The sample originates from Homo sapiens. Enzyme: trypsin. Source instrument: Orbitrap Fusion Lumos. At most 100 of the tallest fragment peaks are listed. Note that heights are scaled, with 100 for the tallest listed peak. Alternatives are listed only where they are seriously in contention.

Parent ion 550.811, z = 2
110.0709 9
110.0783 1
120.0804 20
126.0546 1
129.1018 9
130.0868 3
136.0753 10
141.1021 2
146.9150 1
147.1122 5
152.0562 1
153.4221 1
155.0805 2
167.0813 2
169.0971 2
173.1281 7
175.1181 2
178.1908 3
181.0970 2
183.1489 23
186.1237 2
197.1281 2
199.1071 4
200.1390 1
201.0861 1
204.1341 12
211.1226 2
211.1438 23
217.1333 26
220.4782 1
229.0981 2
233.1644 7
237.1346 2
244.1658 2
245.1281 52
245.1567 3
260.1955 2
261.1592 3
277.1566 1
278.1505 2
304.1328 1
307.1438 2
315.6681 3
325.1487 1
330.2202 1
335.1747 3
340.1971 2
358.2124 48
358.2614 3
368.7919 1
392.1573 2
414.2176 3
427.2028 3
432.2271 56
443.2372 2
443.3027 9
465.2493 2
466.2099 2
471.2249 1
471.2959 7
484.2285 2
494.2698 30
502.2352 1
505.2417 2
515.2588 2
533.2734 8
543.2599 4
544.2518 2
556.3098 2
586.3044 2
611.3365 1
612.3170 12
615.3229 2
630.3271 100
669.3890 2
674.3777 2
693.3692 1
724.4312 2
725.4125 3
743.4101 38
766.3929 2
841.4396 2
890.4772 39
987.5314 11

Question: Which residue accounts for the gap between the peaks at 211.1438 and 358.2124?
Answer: The spacing comes out at 147.0686. That corresponds to phenylalanine (F), residue mass 147.0684.

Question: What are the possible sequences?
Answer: LPFLPTPMGK (0.99)

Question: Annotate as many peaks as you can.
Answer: imm. F (120.0804) | y1-H2O+ (129.1018) | y1-NH3+ (130.0868) | y1+ (147.1122) | PT-H2O internal (181.0970) | a2+ (183.1489) | y2-H2O+ (186.1237) | PT internal (199.1071) | y2+ (204.1341) | b2+ (211.1438) | PF-CO internal (217.1333) | PM internal (229.0981) | FL-CO internal (233.1644) | PF internal (245.1281) | FL internal (261.1592) | y6++ (315.6681) | a3+ (330.2202) | y3+ (335.1747) | b3+ (358.2124) | y4-H2O+ (414.2176) | PTPM internal (427.2028) | y4+ (432.2271) | a4+ (443.3027) | b4+ (471.2959) | y9++ (494.2698) | y5-H2O+ (515.2588) | y5+ (533.2734) | PFLPT internal (556.3098) | y6-H2O+ (612.3170) | y6+ (630.3271) | y7+ (743.4101) | y8+ (890.4772) | y9+ (987.5314)

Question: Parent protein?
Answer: 2-hydroxyacyl-CoA lyase 1 (HACL1, Q9UJ83), residues 242 to 251.

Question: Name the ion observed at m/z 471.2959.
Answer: m/z: 471.2959 | Ion: b4+ | Description: the first 4 residues (LPFL), charge 1+

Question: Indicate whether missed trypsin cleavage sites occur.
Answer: None present.